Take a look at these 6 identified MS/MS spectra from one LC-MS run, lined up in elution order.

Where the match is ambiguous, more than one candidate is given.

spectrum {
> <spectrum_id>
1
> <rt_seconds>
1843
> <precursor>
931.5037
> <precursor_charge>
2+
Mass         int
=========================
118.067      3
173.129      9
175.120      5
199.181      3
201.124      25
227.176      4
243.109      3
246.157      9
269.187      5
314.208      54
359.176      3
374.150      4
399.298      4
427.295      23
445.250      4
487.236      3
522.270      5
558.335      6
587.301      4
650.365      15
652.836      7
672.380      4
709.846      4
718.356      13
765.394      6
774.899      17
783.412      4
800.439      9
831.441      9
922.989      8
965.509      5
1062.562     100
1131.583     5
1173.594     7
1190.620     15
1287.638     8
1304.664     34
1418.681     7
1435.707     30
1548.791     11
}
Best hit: SLIIMNQPSLDKFEAR
Estimated probability: 0.99
Other possibilities: n/a
PTMs: none
Calculated monoisotopic mass: 1860.9768 Da
Bond coverage: 12 of 15
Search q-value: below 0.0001
Annotation: 175.120 (y1); 246.157 (y2); 522.270 (y4); 650.365 (y5); 765.394 (y6); 965.509 (y8); 1062.562 (y9); 1190.620 (y10); 1304.664 (y11); 652.836 (y11^2); 1435.707 (y12); 718.356 (y12^2); 1548.791 (y13); 774.899 (y13^2); 831.441 (y14^2); 201.124 (b2); 314.208 (b3); 427.295 (b4); 558.335 (b5); 672.380 (b6); 800.439 (b7); 1173.594 (y10-NH3); 587.301 (y10-NH3^2); 1287.638 (y11-NH3); 1418.681 (y12-NH3); 709.846 (y12-NH3^2); 783.412 (b7-NH3); 173.129 (a2); 399.298 (a4); 922.989 (p-NH3^2); 199.181 (LI-CO internal); 227.176 (LI internal); 243.109 (NQ internal); 359.176 (IMN internal); 374.150 (MNQ internal); 487.236 (IMNQ internal)

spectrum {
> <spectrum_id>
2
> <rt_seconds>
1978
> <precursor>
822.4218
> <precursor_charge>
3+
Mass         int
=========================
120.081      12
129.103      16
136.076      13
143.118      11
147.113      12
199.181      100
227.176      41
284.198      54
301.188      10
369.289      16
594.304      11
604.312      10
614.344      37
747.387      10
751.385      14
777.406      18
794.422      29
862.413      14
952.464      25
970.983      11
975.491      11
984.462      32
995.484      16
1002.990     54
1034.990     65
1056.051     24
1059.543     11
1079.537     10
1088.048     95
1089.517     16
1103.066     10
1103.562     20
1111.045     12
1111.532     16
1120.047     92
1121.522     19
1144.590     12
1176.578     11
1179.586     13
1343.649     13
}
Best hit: LLGLTGTRPM[+15.9949]IGEDAM[+15.9949]YPVGWR
Estimated probability: 0.90
Other possibilities: n/a
PTMs: oxidation on M10 and oxidation on M16
Calculated monoisotopic mass: 2464.2243 Da
Bond coverage: 8 of 21
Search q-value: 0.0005
Annotation: 614.344 (y5); 777.406 (y6); 995.484 (y8); 984.462 (y17^2); 1034.990 (y18^2); 1120.047 (y20^2); 1176.578 (y21^2); 227.176 (b2); 284.198 (b3); 952.464 (y17-CH4SO^2); 1002.990 (y18-CH4SO^2); 1088.048 (y20-CH4SO^2); 1111.045 (y20-H2O^2); 1111.532 (y20-NH3^2); 1144.590 (y21-CH4SO^2); 199.181 (a2); 136.076 (immonium Y)

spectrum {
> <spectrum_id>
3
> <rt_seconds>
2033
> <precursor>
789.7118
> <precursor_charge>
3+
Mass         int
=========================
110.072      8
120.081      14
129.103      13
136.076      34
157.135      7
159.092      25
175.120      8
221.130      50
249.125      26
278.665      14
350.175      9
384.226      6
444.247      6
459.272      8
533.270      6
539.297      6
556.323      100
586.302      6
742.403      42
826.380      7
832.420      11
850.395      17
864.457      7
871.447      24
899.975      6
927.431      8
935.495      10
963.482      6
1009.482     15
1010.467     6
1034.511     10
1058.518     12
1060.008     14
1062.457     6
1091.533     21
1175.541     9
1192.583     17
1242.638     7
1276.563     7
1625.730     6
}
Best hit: TFTPEAHDYLTGYEWPGNIR
Estimated probability: 0.99
Other possibilities: n/a
PTMs: none
Calculated monoisotopic mass: 2366.0968 Da
Bond coverage: 11 of 19
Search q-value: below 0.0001
Annotation: 175.120 (y1); 459.272 (y4); 556.323 (y5); 278.665 (y5^2); 742.403 (y6); 871.447 (y7); 1034.511 (y8); 1091.533 (y9); 1192.583 (y10); 1009.482 (y17^2); 1060.008 (y18^2); 249.125 (b2); 350.175 (b3); 1062.457 (b9); 1175.541 (b10); 1625.730 (b14); 539.297 (y5-NH3); 221.130 (a2); 110.072 (immonium H); 120.081 (immonium F); 136.076 (immonium Y); 159.092 (immonium W)

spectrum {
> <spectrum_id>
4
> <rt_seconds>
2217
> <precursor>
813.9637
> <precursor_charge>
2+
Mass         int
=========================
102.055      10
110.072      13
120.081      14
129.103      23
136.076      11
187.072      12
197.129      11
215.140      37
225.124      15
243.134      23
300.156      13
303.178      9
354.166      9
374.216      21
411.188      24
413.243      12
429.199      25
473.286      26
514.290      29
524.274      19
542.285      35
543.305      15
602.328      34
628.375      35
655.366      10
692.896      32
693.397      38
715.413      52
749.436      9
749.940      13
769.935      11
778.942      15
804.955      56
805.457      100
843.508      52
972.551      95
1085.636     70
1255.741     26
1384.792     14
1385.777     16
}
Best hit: ELEGLIEKLEVAGRA
Estimated probability: 0.99
Other possibilities: n/a
PTMs: none
Calculated monoisotopic mass: 1625.8988 Da
Bond coverage: 12 of 14
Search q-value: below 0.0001
Annotation: 303.178 (y3); 374.216 (y4); 473.286 (y5); 602.328 (y6); 715.413 (y7); 843.508 (y8); 972.551 (y9); 1085.636 (y10); 1255.741 (y12); 628.375 (y12^2); 1384.792 (y13); 692.896 (y13^2); 749.436 (y14^2); 243.134 (b2); 429.199 (b4); 542.285 (b5); 655.366 (b6); 225.124 (b2-H2O); 354.166 (b3-H2O); 411.188 (b4-H2O); 524.274 (b5-H2O); 102.055 (a1); 215.140 (a2); 514.290 (a5); 804.955 (p-H2O^2); 187.072 (EG internal); 300.156 (LEG internal); 413.243 (LEGL internal); 693.397 (y13^2 13C); 749.940 (y14^2 13C); 805.457 (p-H2O^2 13C)

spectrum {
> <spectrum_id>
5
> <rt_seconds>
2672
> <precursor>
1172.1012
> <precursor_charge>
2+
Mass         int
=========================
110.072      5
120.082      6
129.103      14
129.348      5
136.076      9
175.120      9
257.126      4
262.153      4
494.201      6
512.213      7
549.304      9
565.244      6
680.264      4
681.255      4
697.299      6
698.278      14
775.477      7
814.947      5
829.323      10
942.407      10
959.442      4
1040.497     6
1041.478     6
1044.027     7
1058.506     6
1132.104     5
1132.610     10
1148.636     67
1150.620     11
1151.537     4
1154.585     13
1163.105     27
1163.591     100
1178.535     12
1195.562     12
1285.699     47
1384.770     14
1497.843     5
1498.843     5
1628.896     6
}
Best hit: QQGNTADMLVHPFELLSSISR
Estimated probability: 0.99
Other possibilities: n/a
PTMs: none
Calculated monoisotopic mass: 2342.1689 Da
Bond coverage: 10 of 20
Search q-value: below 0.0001
Annotation: 175.120 (y1); 262.153 (y2); 549.304 (y5); 775.477 (y7); 1148.636 (y10); 1285.699 (y11); 1384.770 (y12); 1497.843 (y13); 1628.896 (y14); 814.947 (y14^2); 257.126 (b2); 959.442 (b9); 1058.506 (b10); 1195.562 (b11); 512.213 (b5-NH3); 697.299 (b7-H2O); 698.278 (b7-NH3); 829.323 (b8-NH3); 942.407 (b9-NH3); 1040.497 (b10-H2O); 1041.478 (b10-NH3); 1178.535 (b11-NH3); 1163.105 (p-H2O^2); 1163.591 (p-NH3^2); 110.072 (immonium H); 120.082 (immonium F); 1498.843 (y13 13C)

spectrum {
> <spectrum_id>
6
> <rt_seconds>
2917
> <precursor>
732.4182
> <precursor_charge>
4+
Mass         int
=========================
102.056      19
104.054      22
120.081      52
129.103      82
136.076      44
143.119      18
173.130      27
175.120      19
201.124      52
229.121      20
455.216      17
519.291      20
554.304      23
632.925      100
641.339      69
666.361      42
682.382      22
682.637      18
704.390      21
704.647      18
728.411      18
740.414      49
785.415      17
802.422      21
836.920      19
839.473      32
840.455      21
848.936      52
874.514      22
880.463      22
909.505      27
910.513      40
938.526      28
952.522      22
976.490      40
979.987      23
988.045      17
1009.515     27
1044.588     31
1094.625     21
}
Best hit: ISYNELKELDKLKSELIAVVSHELR
Estimated probability: 0.90
Other possibilities: n/a
PTMs: none
Calculated monoisotopic mass: 2925.6175 Da
Bond coverage: 9 of 24
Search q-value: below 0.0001
Annotation: 175.120 (y1); 554.304 (y4); 641.339 (y5); 740.414 (y6); 839.473 (y7); 910.513 (y8); 909.505 (y23^3); 682.382 (y23^4); 938.526 (y24^3); 201.124 (b2); 952.522 (b16^2); 1044.588 (b18^2); 173.130 (a2); 102.056 (immonium E); 136.076 (immonium Y); 682.637 (y23^4 13C)

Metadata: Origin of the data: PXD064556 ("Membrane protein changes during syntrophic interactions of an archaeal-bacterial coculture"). Species listed for the study: Nitratidesulfovibrio vulgaris str. Hildenborough and Methanococcus maripaludis S2. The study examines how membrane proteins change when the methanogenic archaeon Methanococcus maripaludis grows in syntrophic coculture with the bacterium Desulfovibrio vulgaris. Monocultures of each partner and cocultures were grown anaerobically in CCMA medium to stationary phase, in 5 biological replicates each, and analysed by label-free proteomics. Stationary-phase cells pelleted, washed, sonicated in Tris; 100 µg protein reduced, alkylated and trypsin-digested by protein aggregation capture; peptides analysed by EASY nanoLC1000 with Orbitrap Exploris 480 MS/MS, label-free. Recorded for this sample: material: whole cells; medium: CCMA medium, anaerobic, 37 °C; time: stationary phase. Proteins were digested with trypsin. Which instrument and fragmentation? Orbitrap Exploris 480 and HCD.